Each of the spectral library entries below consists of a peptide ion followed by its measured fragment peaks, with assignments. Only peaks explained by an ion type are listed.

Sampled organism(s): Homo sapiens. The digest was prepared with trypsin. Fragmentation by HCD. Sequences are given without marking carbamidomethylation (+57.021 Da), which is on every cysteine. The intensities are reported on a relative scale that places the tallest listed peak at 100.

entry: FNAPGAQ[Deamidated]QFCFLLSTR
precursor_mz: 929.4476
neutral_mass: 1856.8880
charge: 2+
peak_list:
  155.081: 12  # int PG
  175.118: 15  # y1
  226.118: 22  # int APG
  245.091: 8  # b2-NH3
  262.118: 46  # b2
  333.155: 13  # b3
  355.160: 17  # int PGAQ[Deamidated]
  363.197: 27  # y3
  476.282: 20  # y4
  483.216: 8  # int PGAQ[Deamidated]Q
  589.369: 12  # y5
  736.437: 14  # y6
  754.865: 8  # y13-NH3++
  755.364: 10  # y13-NH3++ iso1
  763.375: 100  # y13++
  798.894: 22  # y14++
  896.463: 33  # y7
  1043.531: 38  # y8
  1171.587: 38  # y9
  1300.630: 30  # y10
  1371.670: 12  # y11
  1428.691: 27  # y12
  1525.741: 54  # y13
Chance of being right: 98%

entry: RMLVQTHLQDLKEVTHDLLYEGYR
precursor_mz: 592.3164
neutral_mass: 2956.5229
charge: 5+
peak_list:
  110.072: 18  # imm(H)
  136.077: 23  # imm(Y)
  175.120: 10  # y1
  395.206: 38  # y3
  433.739: 17  # b7++
  490.282: 14  # b8++
  500.303: 12  # b4
  524.249: 38  # y4
  554.312: 12  # b9++
  579.310: 11  # y14+++
  611.825: 100  # b10++
  628.366: 8  # b5
  644.018: 10  # b16+++
  668.366: 10  # b11++
  682.362: 45  # b17+++
  687.313: 73  # y5
  720.056: 20  # b18+++
  720.391: 31  # b18+++ iso1
  729.412: 13  # b6
  747.869: 11  # y12++
  757.751: 11  # b19+++
  800.398: 34  # y6
  913.482: 13  # y7
  1028.511: 7  # y8
Chance of being right: 99%